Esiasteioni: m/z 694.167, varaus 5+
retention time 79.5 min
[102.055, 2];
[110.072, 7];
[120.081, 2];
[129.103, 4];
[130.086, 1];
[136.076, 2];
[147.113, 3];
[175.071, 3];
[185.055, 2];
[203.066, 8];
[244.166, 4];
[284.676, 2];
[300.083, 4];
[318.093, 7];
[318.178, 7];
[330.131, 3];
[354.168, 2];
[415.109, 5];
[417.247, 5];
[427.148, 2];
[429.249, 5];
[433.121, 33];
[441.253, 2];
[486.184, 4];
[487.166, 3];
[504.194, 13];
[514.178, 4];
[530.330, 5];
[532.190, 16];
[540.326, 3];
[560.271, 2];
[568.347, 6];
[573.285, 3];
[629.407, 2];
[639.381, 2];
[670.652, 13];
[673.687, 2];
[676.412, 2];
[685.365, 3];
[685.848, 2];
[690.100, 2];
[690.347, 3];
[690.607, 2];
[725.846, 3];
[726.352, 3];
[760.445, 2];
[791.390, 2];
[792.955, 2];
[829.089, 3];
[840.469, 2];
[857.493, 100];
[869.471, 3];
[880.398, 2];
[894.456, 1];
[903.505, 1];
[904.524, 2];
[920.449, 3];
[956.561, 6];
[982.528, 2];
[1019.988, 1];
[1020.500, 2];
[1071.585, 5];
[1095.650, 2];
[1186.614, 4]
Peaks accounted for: y1 +K at 147.113; y2 +P at 244.166; y5 +PLN at 568.347; y5^2+ at 284.676; y6 +A at 639.381; y8 +TE at 869.471; y10 +LL at 1095.650; b16^2+ at 1019.988; b19^3+ +HPV at 791.390; b20^3+ +L at 829.089; y1-18 at 129.103; y1-17 at 130.086; imm. E at 102.055; imm. H at 110.072; imm. F at 120.081; imm. Y at 136.076
Sequences that fit:
  IW(ox)HHTFYNELRVAPEEHPVLLTEAPLNPK, 0.15
  IWH(ox)HTFYNELRVAPEEHPVLLTEAPLNPK, 0.05
  IWHH(ox)TFYNELRVAPEEHPVLLTEAPLNPK, 0.05
  IWHHTFYNELRVAP(ox)EEHPVLLTEAPLNPK, 0.05
The site of the modification is ambiguous.
Measured neutral mass: 3465.799 Da

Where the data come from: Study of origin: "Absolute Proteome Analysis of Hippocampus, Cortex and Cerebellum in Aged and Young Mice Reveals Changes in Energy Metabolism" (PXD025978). Sampled organism(s): Mus musculus. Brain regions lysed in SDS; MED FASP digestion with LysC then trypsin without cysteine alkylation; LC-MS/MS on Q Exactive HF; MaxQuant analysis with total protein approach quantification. The proteins were cleaved with trypsin. Instrument: Q Exactive HF, HCD.